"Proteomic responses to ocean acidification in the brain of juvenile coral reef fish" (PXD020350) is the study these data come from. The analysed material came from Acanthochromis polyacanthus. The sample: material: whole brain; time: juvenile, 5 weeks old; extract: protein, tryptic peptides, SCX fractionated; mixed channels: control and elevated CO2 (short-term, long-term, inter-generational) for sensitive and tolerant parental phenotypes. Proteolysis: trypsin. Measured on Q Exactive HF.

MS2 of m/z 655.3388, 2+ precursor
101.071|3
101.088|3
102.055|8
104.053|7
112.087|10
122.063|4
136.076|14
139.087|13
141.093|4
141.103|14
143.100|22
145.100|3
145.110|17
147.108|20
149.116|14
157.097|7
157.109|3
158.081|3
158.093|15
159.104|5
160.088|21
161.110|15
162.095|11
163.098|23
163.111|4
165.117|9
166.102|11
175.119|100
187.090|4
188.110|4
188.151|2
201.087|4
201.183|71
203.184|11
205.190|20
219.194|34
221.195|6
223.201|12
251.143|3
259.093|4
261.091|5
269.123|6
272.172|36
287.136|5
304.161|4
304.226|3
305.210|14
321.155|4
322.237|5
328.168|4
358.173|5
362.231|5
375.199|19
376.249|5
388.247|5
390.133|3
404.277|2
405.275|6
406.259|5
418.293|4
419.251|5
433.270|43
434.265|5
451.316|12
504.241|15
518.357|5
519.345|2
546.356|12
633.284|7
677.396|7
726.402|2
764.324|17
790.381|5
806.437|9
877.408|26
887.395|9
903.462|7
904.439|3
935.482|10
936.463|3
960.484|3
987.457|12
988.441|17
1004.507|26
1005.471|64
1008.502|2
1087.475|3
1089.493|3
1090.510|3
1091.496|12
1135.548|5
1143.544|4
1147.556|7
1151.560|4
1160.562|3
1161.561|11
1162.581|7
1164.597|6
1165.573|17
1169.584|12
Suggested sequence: (itraq8)-QLMEEAER (0.99)
PTMs: an iTRAQ 8-plex tag on the N-terminus; Precursor error: -1.5 ppm; Observed mass: 1308.663 Da; Order not shown by the fragments: none
Marked peaks:
- y1+ +R, 175.12
- y2+ +E, 304.16
- y3+ +A, 375.20
- y4+ +E, 504.24
- y5+ +E, 633.28
- y6+ +M, 764.32
- y7+ +L, 877.41
- b1+ +(itraq8)-Q, 433.27
- b2+ +L, 546.36
- b3+ +M, 677.40
- b4+ +E, 806.44
- b5+ +E, 935.48
- y1-H2O+, 157.11
- y1-NH3+, 158.09
- y2-NH3+, 287.14
- y3-NH3+, 358.17
- a1+, 405.28
- a2+, 518.36
- int. MEE, 390.13
- Q immonium, 101.07
- E immonium, 102.06
- M immonium, 104.05
- R-NH3 immonium, 112.09